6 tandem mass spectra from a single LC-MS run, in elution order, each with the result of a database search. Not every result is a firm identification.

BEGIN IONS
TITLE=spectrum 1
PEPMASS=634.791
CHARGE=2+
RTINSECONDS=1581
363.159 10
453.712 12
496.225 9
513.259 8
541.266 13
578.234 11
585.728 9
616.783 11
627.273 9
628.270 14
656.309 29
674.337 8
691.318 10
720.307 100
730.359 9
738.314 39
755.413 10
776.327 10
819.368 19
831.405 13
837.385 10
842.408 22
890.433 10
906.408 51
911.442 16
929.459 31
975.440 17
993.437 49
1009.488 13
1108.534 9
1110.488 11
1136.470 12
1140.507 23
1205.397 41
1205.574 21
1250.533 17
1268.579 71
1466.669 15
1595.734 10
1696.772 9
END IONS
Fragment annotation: 453.712 -> y10++ | 656.309 -> y8-CH4SO+ | 720.307 -> y8+ | 819.368 -> y9+ | 842.408 -> y10-CH4SO+ | 906.408 -> y10+ | 993.437 -> y11+ | 1140.507 -> y12+
Peptide call: GAFSSVS(-18.01)M(+15.99)SGGAGR
Posterior probability: 0.15
Runners-up: GAFSSVSM(+15.99)S(-18.01)GGAGR, 0.15; GAFSS(-18.01)VSM(+15.99)SGGAGR, 0.10; anything else, 0.60
Same sequence; the site is what is uncertain.

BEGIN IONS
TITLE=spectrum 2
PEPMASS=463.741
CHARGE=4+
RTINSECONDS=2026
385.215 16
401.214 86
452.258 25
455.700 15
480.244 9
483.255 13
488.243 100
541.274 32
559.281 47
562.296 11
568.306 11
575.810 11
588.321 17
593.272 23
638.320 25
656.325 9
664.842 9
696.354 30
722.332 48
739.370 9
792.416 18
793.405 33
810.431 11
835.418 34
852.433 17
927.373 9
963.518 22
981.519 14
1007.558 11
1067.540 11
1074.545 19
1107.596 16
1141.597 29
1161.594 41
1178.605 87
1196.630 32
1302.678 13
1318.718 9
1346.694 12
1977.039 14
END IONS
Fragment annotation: 385.215 -> b3+ | 401.214 -> y3+ | 488.243 -> y4+ | 541.274 -> y5-H2O+ | 559.281 -> y5+ | 638.320 -> y6-H2O+ | 656.325 -> y6+ | 722.332 -> b5-H2O+ | 835.418 -> b6-H2O+ | 963.518 -> b7-H2O+ | 981.519 -> b7+ | 1178.605 -> b9-H2O+ | 1196.630 -> b9+ | 1346.694 -> b11-H2O+
Peptide call: IRDW(+31.99)HLKQSPASPER
Posterior probability: 0.35
Runners-up: anything else, 0.65

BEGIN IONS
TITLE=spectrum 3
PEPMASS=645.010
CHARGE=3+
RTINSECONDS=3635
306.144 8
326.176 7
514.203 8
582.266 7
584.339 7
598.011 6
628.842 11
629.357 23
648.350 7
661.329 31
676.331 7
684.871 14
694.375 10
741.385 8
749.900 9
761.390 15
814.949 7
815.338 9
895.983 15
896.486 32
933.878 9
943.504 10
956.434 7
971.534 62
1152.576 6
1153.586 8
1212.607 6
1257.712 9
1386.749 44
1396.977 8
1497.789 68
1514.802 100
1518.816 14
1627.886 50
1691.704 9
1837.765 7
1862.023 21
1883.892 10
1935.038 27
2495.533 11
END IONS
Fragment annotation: 306.144 -> b3+ | 629.357 -> y11++ | 676.331 -> b6+ | 684.871 -> y12-H2O++ | 761.390 -> y6+ | 895.983 -> y15++ | 971.534 -> y8+ | 1257.712 -> y11+ | 1386.749 -> y12+ | 1497.789 -> y13-NH3+ | 1514.802 -> y13+ | 1627.886 -> y14+ | 1862.023 -> y16+
Peptide call: AAYLQETGKPLDETLK(+27.99)K
Posterior probability: 0.65
Runners-up: AAYLQETGKPLDET(+27.99)LKK, 0.15; anything else, 0.20
Same sequence; the site is what is uncertain.

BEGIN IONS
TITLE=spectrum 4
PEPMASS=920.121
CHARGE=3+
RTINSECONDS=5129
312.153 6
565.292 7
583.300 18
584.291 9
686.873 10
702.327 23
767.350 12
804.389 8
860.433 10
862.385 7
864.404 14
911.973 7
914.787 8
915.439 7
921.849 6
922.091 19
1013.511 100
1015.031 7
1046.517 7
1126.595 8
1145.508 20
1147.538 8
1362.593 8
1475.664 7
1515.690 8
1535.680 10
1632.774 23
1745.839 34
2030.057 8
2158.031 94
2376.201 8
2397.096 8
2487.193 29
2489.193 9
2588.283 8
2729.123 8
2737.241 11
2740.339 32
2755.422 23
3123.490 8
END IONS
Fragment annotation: 312.153 -> int PVD | 565.292 -> b6-H2O+ | 583.300 -> b6+ | 702.327 -> y6+ | 767.350 -> b14++ | 864.404 -> b16-H2O++ | 915.439 -> y17++ | 1013.511 -> y9+ | 1126.595 -> y10+ | 1515.690 -> b14-H2O+ | 1632.774 -> b15+ | 1745.839 -> b16+ | 2158.031 -> y19-H2O+ | 2487.193 -> y22+ | 2588.283 -> y23+
Peptide call: VATPVDW(+31.99)KDGDSVMVLPTIPEEEAK
Posterior probability: 0.20
Runners-up: VATPVDWKDGDSVM(+31.99)VLPTIPEEEAK, 0.15; anything else, 0.65
Same sequence; the site is what is uncertain.

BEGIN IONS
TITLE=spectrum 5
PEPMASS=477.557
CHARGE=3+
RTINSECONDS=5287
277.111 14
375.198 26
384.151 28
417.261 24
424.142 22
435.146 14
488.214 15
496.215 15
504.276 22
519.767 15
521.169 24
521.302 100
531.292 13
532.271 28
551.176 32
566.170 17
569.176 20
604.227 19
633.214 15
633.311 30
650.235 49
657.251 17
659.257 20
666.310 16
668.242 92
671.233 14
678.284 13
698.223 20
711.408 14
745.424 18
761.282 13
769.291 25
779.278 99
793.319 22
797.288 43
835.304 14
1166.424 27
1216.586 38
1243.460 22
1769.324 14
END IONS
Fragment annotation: 504.276 -> y4-NH3+ | 521.302 -> y4+ | 650.235 -> b6-H2O+ | 666.310 -> y11++ | 668.242 -> b6+ | 745.424 -> y6-H2O+ | 769.291 -> a7+ | 779.278 -> b7-H2O+ | 797.288 -> b7+ | 1216.586 -> y10+
Peptide call: VDSLNDEINFLK with an aluminium ion in place of three protons (+23.958 Da); the site is not settled
Posterior probability: 0.40
Runners-up: anything else, 0.60

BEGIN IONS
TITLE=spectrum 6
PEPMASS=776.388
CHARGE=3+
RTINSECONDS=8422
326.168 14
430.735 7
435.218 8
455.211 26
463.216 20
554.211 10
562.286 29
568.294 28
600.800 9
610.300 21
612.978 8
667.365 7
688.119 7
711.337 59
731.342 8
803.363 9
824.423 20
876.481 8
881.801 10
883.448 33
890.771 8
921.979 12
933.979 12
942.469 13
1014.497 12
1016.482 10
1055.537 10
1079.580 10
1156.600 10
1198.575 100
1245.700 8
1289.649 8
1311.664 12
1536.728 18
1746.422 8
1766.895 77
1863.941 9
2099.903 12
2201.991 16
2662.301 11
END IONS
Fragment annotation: 326.168 -> int PDL | 455.211 -> int PDLE | 463.216 -> b4+ | 562.286 -> b5+ | 568.294 -> int PDLEL | 610.300 -> y5+ | 711.337 -> y6+ | 824.423 -> y7+ | 883.448 -> y15++ | 1014.497 -> y8+ | 1016.482 -> b9+ | 1198.575 -> y10+ | 1311.664 -> y11+
Peptide call: SEFVVPDLELPSW(+3.99)LTTGNYR
Posterior probability: 0.40
Runners-up: anything else, 0.60

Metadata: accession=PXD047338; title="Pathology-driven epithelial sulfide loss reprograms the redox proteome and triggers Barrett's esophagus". organism=Homo sapiens. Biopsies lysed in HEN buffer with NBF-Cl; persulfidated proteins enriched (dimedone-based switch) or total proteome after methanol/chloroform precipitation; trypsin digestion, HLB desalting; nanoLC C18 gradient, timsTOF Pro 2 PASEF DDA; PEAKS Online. Experimental condition: material: esophageal biopsy. For digestion, trypsin was used. MS/MS acquired on timsTOF Pro 2.